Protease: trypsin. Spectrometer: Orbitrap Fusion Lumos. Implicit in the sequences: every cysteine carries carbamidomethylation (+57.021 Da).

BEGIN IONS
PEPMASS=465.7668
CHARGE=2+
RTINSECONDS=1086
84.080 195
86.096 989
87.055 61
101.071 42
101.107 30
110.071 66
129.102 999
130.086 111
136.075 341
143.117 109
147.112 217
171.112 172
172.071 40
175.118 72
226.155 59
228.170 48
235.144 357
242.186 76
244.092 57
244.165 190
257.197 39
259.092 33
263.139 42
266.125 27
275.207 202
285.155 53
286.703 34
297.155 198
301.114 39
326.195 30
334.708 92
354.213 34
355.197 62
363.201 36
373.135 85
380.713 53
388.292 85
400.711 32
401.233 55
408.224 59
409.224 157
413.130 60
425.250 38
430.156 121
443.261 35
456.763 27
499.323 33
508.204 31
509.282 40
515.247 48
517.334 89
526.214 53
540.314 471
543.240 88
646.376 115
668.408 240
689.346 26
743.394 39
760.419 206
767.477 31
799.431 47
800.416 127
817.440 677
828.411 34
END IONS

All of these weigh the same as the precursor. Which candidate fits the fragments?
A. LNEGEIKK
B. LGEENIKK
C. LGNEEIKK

The answer is LGNEEIKK, option C.

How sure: 0.99
Ion assignments: 129.102 [y1-18]; 86.096 [imm. L/I]; 817.440 [y7]; 147.112 [y1]; 760.419 [y6]; 275.207 [y2]; 84.080 [imm. K-17]; 171.112 [b2]; 409.224 [y7^2+]; 800.416 [y7-17]; 430.156 [internal GNEE]; 646.376 [y5]; 130.086 [y1-17]; 143.117 [a2]; 517.334 [y4]; 543.240 [b5]; 373.135 [internal NEE]; 388.292 [y3]; 242.186 [internal IK]; 87.055 [imm. N]; 244.092 [internal NE]; 380.713 [y6^2+]; 285.155 [b3]; 526.214 [b5-17]; 515.247 [a5]; 799.431 [y7-18]; 172.071 [internal GN]; 743.394 [y6-17]; 301.114 [internal GNE]; 257.197 [y2-18]; 259.092 [internal EE]; 499.323 [y4-18]; 400.711 [y7-17^2+]; 101.107 [imm. K]; 456.763 [prec-18^2+]